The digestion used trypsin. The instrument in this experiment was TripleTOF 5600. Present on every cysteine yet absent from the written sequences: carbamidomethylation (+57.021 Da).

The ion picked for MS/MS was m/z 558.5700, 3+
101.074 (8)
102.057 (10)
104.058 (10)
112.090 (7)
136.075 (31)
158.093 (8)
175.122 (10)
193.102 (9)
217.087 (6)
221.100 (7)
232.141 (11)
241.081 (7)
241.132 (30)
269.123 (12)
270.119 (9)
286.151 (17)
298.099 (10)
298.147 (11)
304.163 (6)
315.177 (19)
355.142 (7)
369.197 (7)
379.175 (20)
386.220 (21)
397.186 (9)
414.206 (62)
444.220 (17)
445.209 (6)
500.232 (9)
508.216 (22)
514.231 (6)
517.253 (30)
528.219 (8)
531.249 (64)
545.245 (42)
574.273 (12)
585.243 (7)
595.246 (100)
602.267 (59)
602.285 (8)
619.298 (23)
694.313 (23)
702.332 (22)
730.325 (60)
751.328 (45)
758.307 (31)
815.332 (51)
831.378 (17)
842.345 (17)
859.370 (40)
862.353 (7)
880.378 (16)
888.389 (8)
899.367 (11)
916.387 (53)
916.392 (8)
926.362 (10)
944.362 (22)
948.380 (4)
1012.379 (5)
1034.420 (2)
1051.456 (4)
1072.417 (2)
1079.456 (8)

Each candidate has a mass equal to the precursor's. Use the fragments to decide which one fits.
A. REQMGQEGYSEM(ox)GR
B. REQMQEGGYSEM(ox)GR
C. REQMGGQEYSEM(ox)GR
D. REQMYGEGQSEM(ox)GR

Answer: A, REQMGQEGYSEM(ox)GR. The b and y ions that match come to 17 for A, 13 for B, 13 for C and 9 for D.

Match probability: 99%
Peak assignments:
y5 595.246
y5-CH4SO 531.249
b3 414.206
b6 730.325
b5 602.267
y7 815.332
y7-CH4SO 751.328
b4 545.245
b7 859.370
y6 758.307
Y immonium 136.075
a4 517.253
y6-CH4SO 694.313
y4 508.216
y8 944.362
a6 702.332
a3 386.220
y3 379.175
y3-CH4SO 315.177
b2 286.151
a7 831.378
y4-CH4SO 444.220
b7-NH3 842.345
y8-CH4SO 880.378
a5 574.273
b2-NH3 269.123
b8-NH3 899.367
y2 232.141
y1 175.122
y8-H2O 926.362
b3-NH3 397.186
y1-NH3 158.093
b9 1079.456
a8 888.389
b8 916.392
b4-NH3 528.219
b5-NH3 585.243
a9 1051.456
y9 1072.417